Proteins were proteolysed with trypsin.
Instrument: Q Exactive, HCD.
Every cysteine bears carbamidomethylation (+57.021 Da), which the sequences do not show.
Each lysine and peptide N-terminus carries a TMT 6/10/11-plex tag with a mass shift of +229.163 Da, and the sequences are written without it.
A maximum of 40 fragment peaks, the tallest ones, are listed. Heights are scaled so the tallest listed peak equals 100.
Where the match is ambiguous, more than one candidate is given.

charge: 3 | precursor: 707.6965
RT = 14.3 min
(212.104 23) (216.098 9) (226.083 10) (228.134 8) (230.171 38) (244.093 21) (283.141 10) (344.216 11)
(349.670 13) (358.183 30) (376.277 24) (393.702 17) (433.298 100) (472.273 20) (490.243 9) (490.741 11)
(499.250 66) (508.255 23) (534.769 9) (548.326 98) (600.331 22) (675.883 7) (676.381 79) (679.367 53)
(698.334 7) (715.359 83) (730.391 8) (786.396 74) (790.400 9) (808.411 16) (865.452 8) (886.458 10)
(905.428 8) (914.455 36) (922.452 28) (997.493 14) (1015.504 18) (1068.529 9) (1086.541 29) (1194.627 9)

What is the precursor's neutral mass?
Subtract 1.00728 from the m/z and multiply the result by 3: 2120.068 Da.

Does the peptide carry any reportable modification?
Yes. Modification list: deamidation on N13.

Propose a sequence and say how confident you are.
NQQDAQTAINEMN[Deamidated]GK
Chance of being right: 90%

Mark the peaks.
y1 +K 376.277
y2 +G 433.298
y3 +N[Deamidated] 548.326
y4 +M 679.367
y5 +E 808.411
y6 +N 922.452
b1 +N 344.216
b2 +Q 472.273
b3 +Q 600.331
b4 +D 715.359
b5 +A 786.396
b6 +Q 914.455
b7 +T 1015.504
b8 +A 1086.541
y5-H2O 790.400
y6-NH3 905.428
b4-NH3 698.334
b7-H2O 997.493
b8-H2O 1068.529
a6 886.458
int QD-CO 216.098
int IN 228.134
int QD 244.093
cleaved tag 230.171

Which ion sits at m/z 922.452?
m/z: 922.452 | Ion: y6 | Description: the last 6 residues (NEMNGK), charge 1+

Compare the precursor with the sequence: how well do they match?
Using the theoretical m/z of 707.6931, one obtains an error of +4.8 ppm.

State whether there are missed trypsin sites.
None present.

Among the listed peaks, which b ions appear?
b1, b2, b3, b4, b5, b6, b7 and b8.